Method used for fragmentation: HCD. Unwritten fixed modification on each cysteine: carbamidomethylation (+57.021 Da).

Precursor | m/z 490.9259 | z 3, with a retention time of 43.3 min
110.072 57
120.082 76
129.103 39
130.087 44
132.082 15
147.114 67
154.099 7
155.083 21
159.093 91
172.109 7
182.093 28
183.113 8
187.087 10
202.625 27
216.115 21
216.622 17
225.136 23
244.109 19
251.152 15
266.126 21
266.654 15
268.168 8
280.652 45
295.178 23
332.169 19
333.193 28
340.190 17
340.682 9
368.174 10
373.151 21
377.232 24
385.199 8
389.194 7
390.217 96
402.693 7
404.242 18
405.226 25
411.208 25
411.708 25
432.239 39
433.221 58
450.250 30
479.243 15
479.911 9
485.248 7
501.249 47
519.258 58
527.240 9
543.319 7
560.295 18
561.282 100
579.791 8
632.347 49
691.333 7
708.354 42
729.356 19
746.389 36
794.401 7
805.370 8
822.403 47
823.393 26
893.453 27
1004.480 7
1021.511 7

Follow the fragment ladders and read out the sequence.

The precursor ion (m/z 490.9259, charge 3+) has a neutral mass of 1469.756 Da.

y-ion ladder, read starting at the C-terminus, from H2O plus a proton (19.018):
y1 147.114: +128.096 = K
y2 333.193: +186.079 = W
y3 390.217: +57.024 = G
y4 519.258: +129.041 = E
y5 632.347: +113.089 = L/I
y6 746.389: +114.042 = N
y7 893.453: +147.064 = F
y8 1021.511: +128.058 = Q
From the end of the y ladder to the whole peptide (MH+): 449.25 = unidentified residues

Putting the steps together: [449.25]QFNLEGWK. This is not a full sequence. L = Leu or Ile.

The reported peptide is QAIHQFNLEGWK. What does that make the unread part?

Gap 449.25 -> QAIH (449.239)
Calculated mass 1469.742 Da; observed 1469.756 Da.

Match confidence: secure
Ion assignments: 110.072: imm H, 120.082: imm F, 129.103: y1-H2O, 130.087: y1-NH3, 147.114: y1, 159.093: imm W, 172.109: a2, 182.093: b2-H2O, 216.115: internal-GW-CO, 216.622: b4-H2O^2+, 244.109: internal-GW, 251.152: internal-IH, 266.126: internal-HQ, 280.652: b5-H2O^2+, 295.178: b3-H2O, 333.193: y2, 373.151: internal-EGW, 390.217: y3, 411.208: b7-H2O^2+, 411.708: b7-H2O^2+ M+1, 432.239: b4-H2O, 433.221: b4-NH3, 450.250: b4, 485.248: precursor-NH3^3+, 501.249: y4-H2O, 519.258: y4, 527.240: internal-HQFN, 560.295: b5-H2O, 561.282: b5-NH3, 579.791: y9^2+, 632.347: y5, 708.354: b6-NH3, 729.356: y6-NH3, 746.389: y6, 822.403: b7-NH3, 893.453: y7, 1004.480: y8-NH3, 1021.511: y8